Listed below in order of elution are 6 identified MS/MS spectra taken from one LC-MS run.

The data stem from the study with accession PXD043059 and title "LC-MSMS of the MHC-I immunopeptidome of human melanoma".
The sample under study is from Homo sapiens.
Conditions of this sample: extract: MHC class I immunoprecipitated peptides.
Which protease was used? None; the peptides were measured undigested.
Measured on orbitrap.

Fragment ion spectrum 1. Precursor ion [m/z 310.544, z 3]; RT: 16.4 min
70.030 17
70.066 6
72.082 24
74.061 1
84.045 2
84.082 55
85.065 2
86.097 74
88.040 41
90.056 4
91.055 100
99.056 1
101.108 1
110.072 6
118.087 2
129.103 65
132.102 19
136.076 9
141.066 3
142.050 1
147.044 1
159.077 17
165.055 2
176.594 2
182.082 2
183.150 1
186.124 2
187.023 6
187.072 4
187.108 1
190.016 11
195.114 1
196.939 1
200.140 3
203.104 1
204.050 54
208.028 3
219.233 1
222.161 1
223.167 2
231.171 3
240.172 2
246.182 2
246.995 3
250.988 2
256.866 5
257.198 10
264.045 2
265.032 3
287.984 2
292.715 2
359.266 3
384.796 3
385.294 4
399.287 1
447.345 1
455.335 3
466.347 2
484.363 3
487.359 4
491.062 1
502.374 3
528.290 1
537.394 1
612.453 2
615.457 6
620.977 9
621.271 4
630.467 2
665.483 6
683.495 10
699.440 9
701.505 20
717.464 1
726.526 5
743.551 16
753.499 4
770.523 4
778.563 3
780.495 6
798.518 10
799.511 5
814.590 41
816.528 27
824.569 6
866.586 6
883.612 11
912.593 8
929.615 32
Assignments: immonium L/I at 86.097, immonium K-NH3 at 84.082, y7 at 814.590, a1 at 88.040, parent at 929.615, immonium V at 72.082, y1 at 132.102, a2 at 159.077, y6 at 743.551, b7 at 798.518, y5 at 615.457, y6-NH3 at 726.526, a7 at 770.523, int KKK at 385.294, y4 at 487.359, b2 at 187.072, y3 at 359.266, int KKKV at 484.363, y2 at 231.171, immonium K at 101.108, y7-NH3^2+ at 399.287
Proposed sequence: DAKKKKVL
Estimated confidence: very high

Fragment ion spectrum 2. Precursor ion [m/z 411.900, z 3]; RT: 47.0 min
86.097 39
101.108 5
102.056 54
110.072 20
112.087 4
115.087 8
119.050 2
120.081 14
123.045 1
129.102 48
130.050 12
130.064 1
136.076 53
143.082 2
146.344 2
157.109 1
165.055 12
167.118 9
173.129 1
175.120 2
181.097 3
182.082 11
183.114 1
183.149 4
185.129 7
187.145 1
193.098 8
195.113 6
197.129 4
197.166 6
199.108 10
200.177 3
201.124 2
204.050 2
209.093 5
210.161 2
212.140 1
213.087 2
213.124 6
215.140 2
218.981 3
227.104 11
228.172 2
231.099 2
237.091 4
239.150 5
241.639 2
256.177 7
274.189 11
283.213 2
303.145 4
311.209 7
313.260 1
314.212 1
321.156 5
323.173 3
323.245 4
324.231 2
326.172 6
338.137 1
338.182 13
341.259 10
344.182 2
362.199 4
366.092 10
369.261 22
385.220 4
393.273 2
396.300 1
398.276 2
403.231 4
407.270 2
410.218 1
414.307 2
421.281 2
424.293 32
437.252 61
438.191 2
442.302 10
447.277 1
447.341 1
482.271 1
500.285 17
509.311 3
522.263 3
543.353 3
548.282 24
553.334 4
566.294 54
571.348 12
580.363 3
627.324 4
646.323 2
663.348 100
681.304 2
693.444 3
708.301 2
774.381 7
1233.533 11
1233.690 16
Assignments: y5 at 663.348, y3 at 437.252, immonium E at 102.056, y4 at 566.294, immonium Y at 136.076, immonium L/I at 86.097, b4-H2O at 424.293, y4-H2O at 548.282, parent at 1233.690, y2 at 338.182, b5 at 571.348, int EP at 227.104, y1 at 182.082, int EP-CO at 199.108, b3 at 341.259, b4 at 442.302, y6-H2O at 774.381, int VR at 256.177, int PEV at 326.172, y2-NH3 at 321.156, int EP-H2O at 209.093, a1 at 101.108, int LT-H2O at 197.129, b5-H2O at 553.334, int EVR at 385.220, immonium R-NH3 at 112.087, b3-H2O at 323.245, a2 at 200.177, y5-H2O^2+ at 323.173, a5 at 543.353, b2-H2O at 210.161, y5-NH3 at 646.323, int LTE at 344.182, b3-NH3 at 324.231, a4 at 414.307, int LT at 215.140, int TE at 231.099, int TE-H2O at 213.087, b2 at 228.172, int PEVR at 482.271, int LT-CO at 187.145, a3 at 313.260
Proposed sequence: KVLTEPEVRY
Estimated confidence: very high

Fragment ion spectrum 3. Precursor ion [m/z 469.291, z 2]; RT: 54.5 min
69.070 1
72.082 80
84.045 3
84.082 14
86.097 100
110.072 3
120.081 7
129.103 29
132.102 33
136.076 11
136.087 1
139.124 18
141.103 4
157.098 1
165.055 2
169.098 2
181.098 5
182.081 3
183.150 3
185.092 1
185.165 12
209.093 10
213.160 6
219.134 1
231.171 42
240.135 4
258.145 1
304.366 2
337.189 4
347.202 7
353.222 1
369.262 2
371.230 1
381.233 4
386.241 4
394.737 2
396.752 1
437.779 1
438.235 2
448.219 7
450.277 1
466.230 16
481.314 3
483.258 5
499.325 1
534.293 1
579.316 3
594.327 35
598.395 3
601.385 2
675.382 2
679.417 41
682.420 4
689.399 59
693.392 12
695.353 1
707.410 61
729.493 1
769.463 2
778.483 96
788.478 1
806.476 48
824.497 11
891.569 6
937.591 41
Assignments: immonium L/I at 86.097, a7 at 778.483, immonium V at 72.082, b6 at 707.410, b6-H2O at 689.399, b7 at 806.476, y2 at 231.171, a6 at 679.417, b5 at 594.327, y1 at 132.102, b4 at 466.230, immonium K-NH3 at 84.082, b2 at 209.093, b4-H2O at 448.219, y2-H2O at 213.160, a2 at 181.098, int KE-H2O at 240.135, int KEK at 386.241, b3 at 337.189, a1 at 84.045, a4 at 438.235, b7-H2O^2+ at 394.737, int KEKI at 499.325, int KE at 258.145, int EKI at 371.230, b7-H2O at 788.478, y6 at 729.493, int EKI-H2O at 353.222
Proposed sequence: [Gln->pyro-Glu]-QPKEKIVI
Estimated confidence: very high

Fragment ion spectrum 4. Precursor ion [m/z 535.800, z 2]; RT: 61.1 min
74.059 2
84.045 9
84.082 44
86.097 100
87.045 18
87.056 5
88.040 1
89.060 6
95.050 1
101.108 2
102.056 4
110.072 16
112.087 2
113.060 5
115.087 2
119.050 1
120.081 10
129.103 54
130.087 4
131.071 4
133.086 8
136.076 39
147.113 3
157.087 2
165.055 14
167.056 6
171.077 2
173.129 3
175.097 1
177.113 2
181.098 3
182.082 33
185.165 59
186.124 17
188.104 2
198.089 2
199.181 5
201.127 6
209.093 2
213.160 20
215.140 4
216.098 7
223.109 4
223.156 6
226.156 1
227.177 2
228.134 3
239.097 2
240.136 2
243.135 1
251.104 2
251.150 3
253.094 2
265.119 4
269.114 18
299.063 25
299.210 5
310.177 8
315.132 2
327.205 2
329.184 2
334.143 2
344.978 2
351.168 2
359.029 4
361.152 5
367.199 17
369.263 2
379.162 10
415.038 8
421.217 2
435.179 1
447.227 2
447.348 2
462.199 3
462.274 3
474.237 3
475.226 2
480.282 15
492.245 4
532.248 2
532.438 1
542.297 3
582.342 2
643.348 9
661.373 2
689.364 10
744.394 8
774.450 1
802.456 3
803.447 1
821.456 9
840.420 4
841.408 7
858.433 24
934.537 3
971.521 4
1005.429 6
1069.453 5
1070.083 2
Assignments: immonium L/I at 86.097, a2 at 185.165, immonium K-NH3 at 84.082, immonium Y at 136.076, y1 at 182.082, y7 at 858.433, b2 at 213.160, y3 at 367.199, int GK at 186.124, y4 at 480.282, int NTY at 379.162, y5 at 643.348, y6 at 744.394, y2 at 310.177, y7-NH3 at 841.408, int NT at 216.098, a3 at 299.210, immonium N at 87.056, int NTY-H2O at 361.152, y8 at 971.521, y7-H2O at 840.420, int LNTY at 492.245, int TY at 265.119, int LN at 228.134, y4-H2O at 462.274, immonium T at 74.059, int NT-CO at 188.104, b3 at 327.205, int LNT at 329.184, immonium K at 101.108, int NT-H2O at 198.089
Proposed sequence: VLNTYLGKY
Estimated confidence: very high

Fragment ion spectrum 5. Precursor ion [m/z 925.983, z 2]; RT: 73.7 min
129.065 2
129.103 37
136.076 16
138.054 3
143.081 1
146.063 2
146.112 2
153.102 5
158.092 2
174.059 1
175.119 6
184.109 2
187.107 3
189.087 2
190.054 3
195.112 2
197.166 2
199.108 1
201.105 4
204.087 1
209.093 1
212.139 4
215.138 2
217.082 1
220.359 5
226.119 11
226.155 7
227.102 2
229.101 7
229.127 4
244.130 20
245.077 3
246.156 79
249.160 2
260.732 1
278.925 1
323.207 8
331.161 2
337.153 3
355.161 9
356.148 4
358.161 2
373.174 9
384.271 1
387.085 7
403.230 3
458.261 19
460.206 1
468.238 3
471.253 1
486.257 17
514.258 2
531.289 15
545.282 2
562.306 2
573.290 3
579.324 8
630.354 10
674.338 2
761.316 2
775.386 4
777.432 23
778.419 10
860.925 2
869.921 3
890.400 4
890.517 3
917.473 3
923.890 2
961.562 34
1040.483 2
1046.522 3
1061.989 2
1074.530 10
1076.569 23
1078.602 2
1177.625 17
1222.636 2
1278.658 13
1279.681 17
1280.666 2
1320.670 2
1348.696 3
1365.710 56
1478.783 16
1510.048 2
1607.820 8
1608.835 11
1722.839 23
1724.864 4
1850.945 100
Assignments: parent at 1850.945, y12 at 1365.710, y8 at 961.562, y15 at 1722.839, y9 at 1076.569, y6 at 777.432, b2 at 244.130, a4 at 458.261, y10 at 1177.625, b4 at 486.257, y13 at 1478.783, y4 at 531.289, y11 at 1278.658, y14 isotope at 1608.835, b2-H2O at 226.119, b10 at 1074.530, y5 at 630.354, b3 at 373.174, b3-H2O at 355.161, y14 at 1607.820, b8 at 890.400, b3-NH3 at 356.148, b7 at 775.386, b4-H2O at 468.238, parent-NH3^2+ at 917.473, y3 at 403.230, y7 at 890.517, int DE at 245.077, y12-NH3 at 1348.696, b5 at 573.290, int ST at 189.087, b6 at 674.338, y4-NH3 at 514.258, b12 at 1320.670, int DEI at 358.161, b2-NH3 at 227.102, int TD at 217.082
Proposed sequence: KDEISTTDAIFVQRDL
Estimated confidence: very high

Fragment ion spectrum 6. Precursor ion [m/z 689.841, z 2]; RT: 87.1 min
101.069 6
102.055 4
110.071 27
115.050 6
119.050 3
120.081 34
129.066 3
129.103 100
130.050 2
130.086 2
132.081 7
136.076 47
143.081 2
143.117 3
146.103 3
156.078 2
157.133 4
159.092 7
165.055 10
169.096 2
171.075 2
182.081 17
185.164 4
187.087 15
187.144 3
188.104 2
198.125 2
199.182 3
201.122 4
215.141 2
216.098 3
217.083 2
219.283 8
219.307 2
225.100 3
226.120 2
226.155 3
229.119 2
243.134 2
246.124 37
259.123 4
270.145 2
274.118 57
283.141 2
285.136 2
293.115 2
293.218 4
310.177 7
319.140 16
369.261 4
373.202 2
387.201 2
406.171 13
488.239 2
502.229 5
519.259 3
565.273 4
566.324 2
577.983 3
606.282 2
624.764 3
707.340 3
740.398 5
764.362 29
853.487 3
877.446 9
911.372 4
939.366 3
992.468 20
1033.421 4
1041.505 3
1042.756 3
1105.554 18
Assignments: b2 at 274.118, immonium Y at 136.076, a2 at 246.124, y7 at 764.362, immonium H at 110.071, y9 at 992.468, y10 at 1105.554, y1 at 182.081, y2 at 319.140, y3 at 406.171, y8 at 877.446, immonium W at 159.092, b4 at 502.229, int SI at 201.122, int SH at 225.100, y6 at 707.340, y4 at 519.259, int LD at 229.119, b3 at 387.201, y5 at 606.282
Proposed sequence: SWLDIGTSISHY
Estimated confidence: very high